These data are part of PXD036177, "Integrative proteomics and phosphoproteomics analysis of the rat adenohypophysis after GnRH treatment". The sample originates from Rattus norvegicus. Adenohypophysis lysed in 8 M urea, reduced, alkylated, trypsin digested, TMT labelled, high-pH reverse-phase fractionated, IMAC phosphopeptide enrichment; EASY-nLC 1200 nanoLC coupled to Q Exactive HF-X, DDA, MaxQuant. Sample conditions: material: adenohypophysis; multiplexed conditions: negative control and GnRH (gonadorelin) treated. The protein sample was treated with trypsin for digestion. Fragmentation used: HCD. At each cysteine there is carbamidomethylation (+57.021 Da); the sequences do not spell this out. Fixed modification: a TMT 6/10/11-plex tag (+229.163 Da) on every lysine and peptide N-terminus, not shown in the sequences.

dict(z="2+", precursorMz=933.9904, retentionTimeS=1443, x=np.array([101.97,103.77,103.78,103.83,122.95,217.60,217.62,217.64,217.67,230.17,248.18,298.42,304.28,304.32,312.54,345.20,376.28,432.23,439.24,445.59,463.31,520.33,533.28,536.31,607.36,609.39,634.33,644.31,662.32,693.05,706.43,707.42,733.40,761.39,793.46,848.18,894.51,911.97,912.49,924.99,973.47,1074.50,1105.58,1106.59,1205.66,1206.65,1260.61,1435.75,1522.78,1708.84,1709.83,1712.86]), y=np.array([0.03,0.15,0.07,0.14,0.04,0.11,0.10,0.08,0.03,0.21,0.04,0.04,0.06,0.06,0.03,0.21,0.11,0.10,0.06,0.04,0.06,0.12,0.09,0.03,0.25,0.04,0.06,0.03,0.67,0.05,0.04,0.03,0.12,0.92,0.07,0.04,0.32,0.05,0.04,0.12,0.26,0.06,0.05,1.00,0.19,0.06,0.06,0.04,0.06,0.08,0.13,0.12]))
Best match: DSTEVPDTSVSGSK
Est. probability: 99%
Modifications: only the fixed ones
Monoisotopic mass: 1865.9624 Da
Annotation:
* 376.28 = y1+ +K
* 463.31 = y2+ +S
* 520.33 = y3+ +G
* 607.36 = y4+ +S
* 706.43 = y5+ +V
* 793.46 = y6+ +S
* 894.51 = y7+ +T
* 1106.59 = y9+ +PD
* 1205.66 = y10+ +V
* 1435.75 = y12+ +TE
* 1522.78 = y13+ +S
* 345.20 = b1+ +D
* 432.23 = b2+ +S
* 533.28 = b3+ +T
* 662.32 = b4+ +E
* 761.39 = b5+ +V
* 973.47 = b7+ +PD
* 1260.61 = b10+ +TSV
* 439.24 = y7-NH3++
* 644.31 = b4-H2O+
* 634.33 = a4+
* 733.40 = a5+
* 924.99 = parent-H2O++
* 230.17 = cleaved tag